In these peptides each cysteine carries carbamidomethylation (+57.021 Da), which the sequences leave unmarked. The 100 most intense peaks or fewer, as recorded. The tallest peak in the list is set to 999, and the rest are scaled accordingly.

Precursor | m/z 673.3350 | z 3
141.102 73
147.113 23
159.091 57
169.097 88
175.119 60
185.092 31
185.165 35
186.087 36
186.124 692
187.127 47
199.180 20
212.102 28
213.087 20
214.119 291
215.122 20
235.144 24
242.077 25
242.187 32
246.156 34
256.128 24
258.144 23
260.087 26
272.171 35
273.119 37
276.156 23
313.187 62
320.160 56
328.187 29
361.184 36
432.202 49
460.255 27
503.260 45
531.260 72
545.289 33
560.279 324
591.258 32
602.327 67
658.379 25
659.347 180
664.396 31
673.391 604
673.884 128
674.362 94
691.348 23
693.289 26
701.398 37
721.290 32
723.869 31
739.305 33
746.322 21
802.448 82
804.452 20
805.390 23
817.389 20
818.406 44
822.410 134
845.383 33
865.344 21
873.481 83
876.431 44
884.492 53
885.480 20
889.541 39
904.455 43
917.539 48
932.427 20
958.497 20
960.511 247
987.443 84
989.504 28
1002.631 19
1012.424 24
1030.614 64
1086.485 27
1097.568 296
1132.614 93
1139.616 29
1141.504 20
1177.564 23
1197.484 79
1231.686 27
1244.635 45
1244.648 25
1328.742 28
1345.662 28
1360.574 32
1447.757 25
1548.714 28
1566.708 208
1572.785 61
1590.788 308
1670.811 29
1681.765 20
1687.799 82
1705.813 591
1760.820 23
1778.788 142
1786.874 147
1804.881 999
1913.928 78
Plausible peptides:
- NVVDGSTTFHSATVAAVGER, 0.99
PTMs: none
Chemical formula: C85H136N26O31
Monoisotopic mass: 2016.9865 Da
Precursor error: -1.6 ppm
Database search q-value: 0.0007
Peak assignments: 175.119 y1, 186.124 a2, 187.127 a2 M+1, 214.119 b2, 215.122 b2 M+1, 242.077 int(DGS-H2O), 260.087 int(DGS), 313.187 b3, 361.184 y3, 460.255 y4, 602.327 y6, 701.398 y7, 723.869 y14^2, 802.448 y8, 873.481 y9, 960.511 y10, 1097.568 y11, 1244.635 y12, 1572.785 y16-H2O, 1590.788 y16, 1687.799 y17-H2O, 1705.813 y17, 1786.874 y18-H2O, 1804.881 y18

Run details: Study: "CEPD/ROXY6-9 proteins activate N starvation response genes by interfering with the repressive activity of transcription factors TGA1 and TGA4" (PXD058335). Biological source: Arabidopsis thaliana. Experimental condition: strain: Col-0; material: root; treatment: biotin 150 µM, 1 h; extract: streptavidin pull-down of biotinylated proteins. Digestion of the proteins employed trypsin. Acquisition instrument: Q Exactive HF. These are deconvoluted peaks, so an ion of higher charge, the precursor included, can appear at its 1+ m/z.